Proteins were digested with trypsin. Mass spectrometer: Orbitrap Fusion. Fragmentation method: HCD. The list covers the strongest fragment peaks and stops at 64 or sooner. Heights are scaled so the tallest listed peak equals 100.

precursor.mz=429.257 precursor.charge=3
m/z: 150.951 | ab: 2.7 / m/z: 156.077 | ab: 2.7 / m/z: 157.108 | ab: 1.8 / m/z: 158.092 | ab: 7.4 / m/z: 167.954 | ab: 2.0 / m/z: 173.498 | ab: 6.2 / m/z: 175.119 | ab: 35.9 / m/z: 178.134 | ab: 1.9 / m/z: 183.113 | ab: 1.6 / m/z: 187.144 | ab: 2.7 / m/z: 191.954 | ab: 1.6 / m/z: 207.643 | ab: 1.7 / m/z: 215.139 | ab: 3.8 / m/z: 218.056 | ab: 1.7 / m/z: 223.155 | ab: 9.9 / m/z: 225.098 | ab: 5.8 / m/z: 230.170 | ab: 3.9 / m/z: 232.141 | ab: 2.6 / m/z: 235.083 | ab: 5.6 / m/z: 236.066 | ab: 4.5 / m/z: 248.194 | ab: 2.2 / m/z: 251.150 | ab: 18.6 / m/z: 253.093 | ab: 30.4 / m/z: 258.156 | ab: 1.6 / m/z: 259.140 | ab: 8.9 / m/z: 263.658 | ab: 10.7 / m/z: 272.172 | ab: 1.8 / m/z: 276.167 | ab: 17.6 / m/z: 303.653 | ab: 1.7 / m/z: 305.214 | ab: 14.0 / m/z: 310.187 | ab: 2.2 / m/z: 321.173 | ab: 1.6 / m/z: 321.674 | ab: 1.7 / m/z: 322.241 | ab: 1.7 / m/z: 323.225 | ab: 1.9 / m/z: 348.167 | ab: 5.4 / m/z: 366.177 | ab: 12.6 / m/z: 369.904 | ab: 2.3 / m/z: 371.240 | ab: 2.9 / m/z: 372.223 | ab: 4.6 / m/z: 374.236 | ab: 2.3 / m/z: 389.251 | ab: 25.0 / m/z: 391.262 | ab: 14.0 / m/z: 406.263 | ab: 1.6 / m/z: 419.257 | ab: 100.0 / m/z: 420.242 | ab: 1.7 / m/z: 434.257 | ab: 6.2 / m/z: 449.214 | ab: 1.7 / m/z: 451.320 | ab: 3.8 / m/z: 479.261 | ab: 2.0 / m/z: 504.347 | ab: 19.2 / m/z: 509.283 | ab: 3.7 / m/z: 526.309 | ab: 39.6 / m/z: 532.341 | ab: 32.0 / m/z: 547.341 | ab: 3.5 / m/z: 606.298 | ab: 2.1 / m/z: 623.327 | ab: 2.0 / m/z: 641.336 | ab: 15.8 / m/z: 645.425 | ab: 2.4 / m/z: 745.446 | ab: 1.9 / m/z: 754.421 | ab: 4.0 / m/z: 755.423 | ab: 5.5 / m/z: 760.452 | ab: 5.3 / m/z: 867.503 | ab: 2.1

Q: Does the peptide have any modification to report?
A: Yes, it is modified: a TMTpro tag on the N-terminus.

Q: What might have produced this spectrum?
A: (tmtpro)-NLLDHLTR
Chance of being right: 0.99

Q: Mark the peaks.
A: 157.108 (y1-H2O+), 158.092 (y1-NH3+), 175.119 (y1+), 187.144 (int LT-CO), 215.139 (int LT), 223.155 (int HL-CO), 225.098 (int DH-CO), 251.150 (int HL), 253.093 (int DH), 258.156 (y2-H2O+), 259.140 (y2-NH3+), 263.658 (y4++), 276.167 (y2+), 305.214 (cleaved tag), 321.173 (y5++), 366.177 (int LDH), 371.240 (y3-H2O+), 372.223 (y3-NH3+), 389.251 (y3+), 391.262 (a1+), 419.257 (b1+), 434.257 (y7++), 479.261 (int LLDH), 504.347 (a2+), 509.283 (y4-NH3+), 526.309 (y4+), 532.341 (b2+), 623.327 (y5-H2O+), 641.336 (y5+), 645.425 (b3+), 754.421 (y6+), 760.452 (b4+), 867.503 (y7+)